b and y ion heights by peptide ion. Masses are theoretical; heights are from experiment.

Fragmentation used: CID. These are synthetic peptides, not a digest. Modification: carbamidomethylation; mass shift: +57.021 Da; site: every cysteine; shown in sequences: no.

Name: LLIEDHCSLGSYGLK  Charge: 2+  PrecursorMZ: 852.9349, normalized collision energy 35
260.1969;1 [y2]
317.2183;8 [y3]
340.2595;3 [b3]
441.2129;1 [b7^2]
469.3021;3 [b4]
480.2816;10 [y4]
561.2740;11 [y10^2]
567.3137;8 [y5]
584.3290;6 [b5]
618.7875;14 [y11^2]
624.3351;29 [y6]
683.3088;23 [y12^2]
694.8294;4 [b12^2]
721.3879;19 [b6]
723.3401;5 [b13^2]
737.4192;11 [y7]
739.8508;100 [y13^2]
779.8821;1 [b14^2]
796.3929;20 [y14^2]
824.4512;31 [y8]
881.4186;12 [b7]
968.4506;10 [b8]
984.4819;46 [y9]
1081.5347;14 [b9]
1121.5408;47 [y10]
1138.5562;7 [b10]
1225.5881;6 [b11]
1236.5677;31 [y11]
1365.6104;22 [y12]
1388.6515;5 [b12]
1445.6730;8 [b13]
1478.6945;8 [y13]
1558.7570;10 [b14]

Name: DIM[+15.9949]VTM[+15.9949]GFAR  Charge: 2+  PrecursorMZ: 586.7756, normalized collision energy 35
175.1190;2 [y1]
229.1183;3 [b2]
246.1561;10 [y2]
376.1537;30 [b3]
393.2245;3 [y3]
450.2459;18 [y4]
472.7201;100 [y8^2]
475.2221;15 [b4]
529.2621;23 [y9^2]
576.2698;7 [b5]
597.2814;16 [y5]
698.3290;56 [y6]
723.3052;5 [b6]
780.3267;3 [b7]
797.3975;40 [y7]
927.3951;12 [b8]
944.4329;18 [y8]
998.4322;7 [b9]

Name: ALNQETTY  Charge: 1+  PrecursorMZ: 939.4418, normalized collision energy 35
299.1714;2 [b3]
427.2299;12 [b4]
513.2191;4 [y4]
556.2725;71 [b5]
641.2777;12 [y5]
657.3203;46 [b6]
755.3206;23 [y6]
758.3679;100 [b7]
868.4047;4 [y7]

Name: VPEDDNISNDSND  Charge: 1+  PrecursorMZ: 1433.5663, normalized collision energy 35
556.2249;4 [b5]
651.2216;6 [y6]
670.2679;9 [b6]
764.3057;3 [y7]
783.3519;43 [b7]
870.3840;13 [b8]
878.3486;13 [y8]
984.4269;20 [b9]
993.3755;4 [y9]
1099.4539;100 [b10]
1108.4025;3 [y10]
1186.4858;10 [b11]
1237.4451;3 [y11]
1300.5288;45 [b12]
1334.4979;26 [y12]

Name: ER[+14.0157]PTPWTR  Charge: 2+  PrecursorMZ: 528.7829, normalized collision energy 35
175.1190;4 [y1]
300.1666;6 [b2]
379.2032;2 [y6^2]
391.2032;1 [b6^2]
441.7271;4 [b7^2]
462.2459;1 [y3]
464.2616;100 [y7^2]
498.2671;13 [b4]
559.2987;6 [y4]
660.3464;1 [y5]
757.3992;34 [y6]
781.3992;6 [b6]
882.4468;7 [b7]

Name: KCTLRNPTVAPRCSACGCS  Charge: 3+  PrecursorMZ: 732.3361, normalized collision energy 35
266.0805;6 [y2]
289.1329;1 [b2]
323.1020;2 [y3]
387.2080;3 [b6^2]
390.1806;2 [b3]
435.7343;2 [b7^2]
483.1326;4 [y4]
486.2582;6 [b8^2]
527.6968;8 [y9^2]
535.7924;12 [b9^2]
554.1697;3 [y5]
563.2153;14 [y10^2]
571.3110;20 [b10^2]
612.7496;3 [y11^2]
619.8373;5 [b11^2]
641.2018;4 [y6]
659.3657;4 [b5]
697.8879;42 [b12^2]
711.7997;7 [y13^2]
773.4087;2 [b6]
777.9032;4 [b13^2]
821.4193;4 [b14^2]
846.8718;3 [y15^2]
856.9378;30 [b15^2]
903.4138;3 [y16^2]
936.9531;8 [b16^2]
953.9377;22 [y17^2]
957.3336;10 [y8]
965.4639;58 [b17^2]
971.5091;1 [b8]
1033.9530;100 [y18^2]
1045.4791;4 [b18^2]
1054.3864;24 [y9]
1070.5775;7 [b9]
1125.4235;13 [y10]
1141.6146;2 [b10]
1224.4918;4 [y11]

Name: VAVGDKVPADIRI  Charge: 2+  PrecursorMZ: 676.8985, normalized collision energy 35
270.1812;4 [b3]
288.2030;23 [y2]
342.7056;2 [y6^2]
401.2871;100 [y3]
442.2296;4 [b5]
516.3140;1 [y4]
542.3115;4 [y10^2]
570.3246;10 [b6]
591.8457;13 [y11^2]
611.3511;5 [b12^2]
627.3643;4 [y12^2]
669.3930;14 [b7]
684.4039;41 [y6]
783.4723;22 [y7]
911.5673;10 [y8]
952.5098;76 [b10]
1026.5942;3 [y9]
1065.5939;1 [b11]
1083.6157;6 [y10]
1182.6841;1 [y11]

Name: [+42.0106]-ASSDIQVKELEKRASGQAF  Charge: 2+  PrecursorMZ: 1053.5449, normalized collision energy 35
403.1460;30 [b4]
500.7509;5 [b9^2]
509.2354;1 [y5]
516.2300;31 [b5]
553.8013;1 [y10^2]
580.2725;4 [y6]
618.3226;1 [y11^2]
644.2886;5 [b6]
682.3701;9 [y12^2]
731.9042;14 [y13^2]
736.3737;36 [y7]
743.3570;23 [b7]
763.9123;3 [b13^2]
795.9335;10 [y14^2]
799.4308;8 [b14^2]
842.9468;18 [b15^2]
852.4756;100 [y15^2]
864.4686;92 [y8]
871.4520;13 [b8]
909.9891;9 [y16^2]
935.4869;41 [b17^2]
953.5051;12 [y17^2]
971.0054;66 [b18^2]
993.5112;41 [y9]
997.0211;24 [y18^2]
1000.4946;24 [b9]
1106.5953;55 [y10]
1113.5786;7 [b10]
1235.6378;68 [y11]
1242.6212;10 [b11]
1363.7328;81 [y12]
1370.7162;6 [b12]
1462.8013;31 [y13]
1526.8173;6 [b13]
1590.8599;14 [y14]
1597.8544;2 [b14]
1703.9438;2 [y15]
1741.9080;1 [b16]

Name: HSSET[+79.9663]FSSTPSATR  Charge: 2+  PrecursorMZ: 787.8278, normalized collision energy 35
225.0982;4 [b2]
276.1666;3 [y2]
312.1302;3 [b3]
347.2037;2 [y3]
360.1878;1 [y7^2]
403.7038;3 [y8^2]
428.6473;2 [b7^2]
434.2358;2 [y4]
441.1729;10 [b4]
472.1633;1 [b8^2]
477.2380;1 [y9^2]
531.2885;40 [y5]
567.7450;2 [y10^2]
571.2135;2 [b10^2]
614.7296;2 [b11^2]
622.1868;5 [b5]
632.3362;17 [y6]
650.2481;2 [b12^2]
675.7823;4 [y12^2]
719.3682;20 [y7]
769.2552;100 [b6]
806.4003;30 [y8]
856.2873;5 [b7]
943.3193;3 [b8]
953.4687;33 [y9]
1044.3669;4 [b9]
1134.4827;4 [y10]
1141.4198;1 [b10]
1263.5253;2 [y11]
1299.4889;2 [b12]
1350.5574;12 [y12]
1400.5366;1 [b13]
1437.5894;2 [y13]

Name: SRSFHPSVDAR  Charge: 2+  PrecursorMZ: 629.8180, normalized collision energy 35
244.1404;1 [b2]
246.1561;48 [y2]
391.2012;1 [y7^2]
507.2436;2 [b9^2]
508.2514;1 [y9^2]
542.7621;3 [b10^2]
586.3020;2 [y10^2]
615.2997;10 [b5]
644.3362;6 [y6]
781.3951;2 [y7]
898.4530;1 [b8]
928.4636;1 [y8]
1013.4799;100 [b9]
1015.4955;7 [y9]
1084.5171;3 [b10]

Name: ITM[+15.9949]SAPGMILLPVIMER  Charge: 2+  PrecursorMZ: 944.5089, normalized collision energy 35
435.2020;2 [y3]
485.7914;1 [y8^2]
520.2436;13 [b5]
548.2861;3 [y4]
674.3178;2 [b7]
684.8907;3 [y12^2]
720.4093;2 [y13^2]
744.4073;44 [y6]
805.3583;5 [b8]
837.4430;4 [y15^2]
857.4913;19 [y7]
887.9669;5 [y16^2]
918.4423;11 [b9]
970.5754;18 [y8]
1031.5264;9 [b10]
1083.6594;14 [y9]
1144.6105;17 [b11]
1214.7000;2 [y10]
1271.7214;3 [y11]
1340.7317;2 [b13]
1368.7742;100 [y12]
1439.8113;2 [y13]
1453.8157;2 [b14]
1526.8433;3 [y14]

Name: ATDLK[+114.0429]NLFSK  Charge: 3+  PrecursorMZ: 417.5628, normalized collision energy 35
147.1128;2 [y1]
173.0921;17 [b2]
234.1448;12 [y2]
247.6523;2 [y4^2]
288.1190;9 [b3]
304.6738;8 [y5^2]
322.1741;16 [b5^2]
379.1956;8 [b6^2]
381.2133;76 [y3]
401.2031;9 [b4]
425.7427;11 [y6^2]
435.7376;13 [b7^2]
482.2847;18 [y7^2]
494.2973;15 [y4]
509.2718;3 [b8^2]
539.7982;100 [y8^2]
552.7878;1 [b9^2]
590.3220;29 [y9^2]
608.3402;31 [y5]
643.3409;5 [b5]
757.3839;2 [b6]
850.4781;1 [y6]
870.4680;1 [b7]

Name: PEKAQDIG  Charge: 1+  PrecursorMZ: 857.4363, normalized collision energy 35
355.1976;5 [b3]
426.2347;6 [b4]
554.2933;10 [b5]
631.3409;12 [y6]
669.3203;27 [b6]
760.3835;1 [y7]
782.4043;100 [b7]

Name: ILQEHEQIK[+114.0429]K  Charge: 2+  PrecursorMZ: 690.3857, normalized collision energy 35
227.1754;5 [b2]
355.2340;10 [b3]
389.2507;51 [y2]
439.7220;1 [b7^2]
448.7511;12 [y6^2]
484.2766;11 [b4]
496.2640;3 [b8^2]
502.3347;20 [y3]
513.2723;3 [y7^2]
577.3016;38 [y8^2]
617.3329;31 [b9^2]
621.3355;19 [b5]
630.3933;21 [y4]
633.8437;100 [y9^2]
750.3781;26 [b6]
759.4359;37 [y5]
878.4366;33 [b7]
896.4948;56 [y6]
991.5208;60 [b8]
1025.5375;37 [y7]
1153.5961;12 [y8]
1233.6586;32 [b9]
1266.6801;1 [y9]